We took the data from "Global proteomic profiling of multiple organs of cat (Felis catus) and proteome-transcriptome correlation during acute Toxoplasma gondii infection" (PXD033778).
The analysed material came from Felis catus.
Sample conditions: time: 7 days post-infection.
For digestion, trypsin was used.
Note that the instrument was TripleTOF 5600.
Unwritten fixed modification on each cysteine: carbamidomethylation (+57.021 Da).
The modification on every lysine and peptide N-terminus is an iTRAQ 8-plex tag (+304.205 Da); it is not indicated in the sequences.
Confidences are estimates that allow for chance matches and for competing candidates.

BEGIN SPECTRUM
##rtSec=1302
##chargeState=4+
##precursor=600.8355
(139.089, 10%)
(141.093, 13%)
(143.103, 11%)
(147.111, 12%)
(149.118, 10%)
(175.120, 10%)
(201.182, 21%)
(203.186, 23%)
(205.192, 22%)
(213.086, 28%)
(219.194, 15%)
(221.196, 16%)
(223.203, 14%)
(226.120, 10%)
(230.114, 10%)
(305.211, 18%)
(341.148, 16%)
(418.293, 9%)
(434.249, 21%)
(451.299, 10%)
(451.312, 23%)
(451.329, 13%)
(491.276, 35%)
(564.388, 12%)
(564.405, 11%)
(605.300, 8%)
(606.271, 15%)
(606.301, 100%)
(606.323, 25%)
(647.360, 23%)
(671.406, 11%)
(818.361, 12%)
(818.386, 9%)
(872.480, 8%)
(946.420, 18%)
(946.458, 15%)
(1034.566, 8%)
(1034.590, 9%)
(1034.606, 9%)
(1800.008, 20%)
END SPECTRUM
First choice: EGDPDQLSKEELK
P(correct): 99%
Modified residues: only the fixed ones; Molecular formula: C83[13C]21H174N25[15N]3O35; Calculated mass: 2399.3312 Da; Precursor error: -7.6 ppm; Share of listed intensity explained: 38%; Species: Felis catus; Residues the ladder does not order: P4-D5, S8-E11
Peak labels: 451.31 y1; 564.41 y2; 671.41 y6++; 434.25 b1; 491.28 b2; 606.30 b3; 818.39 b5; 946.46 b6; 341.15 PDQ internal; 305.21 tag ion